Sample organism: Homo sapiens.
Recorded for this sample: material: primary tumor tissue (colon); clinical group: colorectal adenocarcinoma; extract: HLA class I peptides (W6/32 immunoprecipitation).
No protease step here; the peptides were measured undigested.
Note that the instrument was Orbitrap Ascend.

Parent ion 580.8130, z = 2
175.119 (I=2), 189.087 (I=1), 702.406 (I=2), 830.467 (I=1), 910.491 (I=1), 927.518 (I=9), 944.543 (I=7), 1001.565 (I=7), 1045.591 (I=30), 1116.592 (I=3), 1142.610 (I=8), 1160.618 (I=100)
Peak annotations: 175.12 y1 | 944.54 y7 | 1045.59 y8 | 702.41 y5-NH3 | 830.47 y6-NH3 | 927.52 y7-NH3 | 189.09 a2 | 1160.62 p
Leading candidate: DTPQFQRLR
Estimated probability: 90%
Alternative assignments: none
Mods: none
Chemical formula: C50H81N17O15
Precursor error: +1.4 ppm
Bond coverage: 3 of 8
Source protein: Deoxynucleoside triphosphate triphosphohydrolase SAMHD1 (SAMHD1, Q9Y3Z3)
Organism: Homo sapiens
Observed mass: 1159.611 Da
Order taken from the database: P3-L8